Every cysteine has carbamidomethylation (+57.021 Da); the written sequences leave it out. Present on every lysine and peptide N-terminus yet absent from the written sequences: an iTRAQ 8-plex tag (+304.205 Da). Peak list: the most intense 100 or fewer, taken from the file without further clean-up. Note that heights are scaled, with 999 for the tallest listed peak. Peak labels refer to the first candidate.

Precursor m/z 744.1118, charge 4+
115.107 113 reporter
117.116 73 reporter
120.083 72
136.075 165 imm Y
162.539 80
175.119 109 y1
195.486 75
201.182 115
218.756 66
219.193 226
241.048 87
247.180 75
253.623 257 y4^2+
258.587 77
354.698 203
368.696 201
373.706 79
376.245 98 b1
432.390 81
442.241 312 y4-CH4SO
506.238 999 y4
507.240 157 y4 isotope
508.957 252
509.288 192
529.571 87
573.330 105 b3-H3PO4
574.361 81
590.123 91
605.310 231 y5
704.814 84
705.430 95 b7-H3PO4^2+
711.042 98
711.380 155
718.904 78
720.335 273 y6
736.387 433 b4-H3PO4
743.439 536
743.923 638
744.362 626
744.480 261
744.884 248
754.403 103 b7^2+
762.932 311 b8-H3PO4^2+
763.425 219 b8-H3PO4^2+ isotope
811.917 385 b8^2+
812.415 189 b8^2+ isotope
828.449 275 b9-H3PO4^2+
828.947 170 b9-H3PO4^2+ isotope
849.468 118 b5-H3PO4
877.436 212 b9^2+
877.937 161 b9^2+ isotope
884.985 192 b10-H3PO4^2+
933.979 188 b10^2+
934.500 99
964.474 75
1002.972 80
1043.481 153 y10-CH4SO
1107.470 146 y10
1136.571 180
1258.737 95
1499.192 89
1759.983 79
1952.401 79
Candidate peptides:
1) AQS(ph)YIQKDMIGSNEDVPM(ox)SR, probability 90%
2) AQS(ph)YIQKDMIGSNEDVP(ox)MSR, probability 5%
The doubt is over which residue is modified.
Modified residues: phosphorylation on S3 and oxidation on M18 | Formula: C108[13C]14H202N33[15N]2O44PS2 | Theoretical neutral mass: 2972.4234 Da | Error: -1.8 ppm | Measured neutral mass: 2972.418 Da | Order not fixed by the main ion series: Q2-K7, G11-E14, P17-S19

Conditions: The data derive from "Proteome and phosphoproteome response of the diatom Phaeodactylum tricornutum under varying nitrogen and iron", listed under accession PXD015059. The material is from Phaeodactylum tricornutum. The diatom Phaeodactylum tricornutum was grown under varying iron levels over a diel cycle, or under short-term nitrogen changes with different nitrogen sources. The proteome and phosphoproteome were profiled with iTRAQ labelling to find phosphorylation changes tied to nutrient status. Measured on LTQ Orbitrap Velos.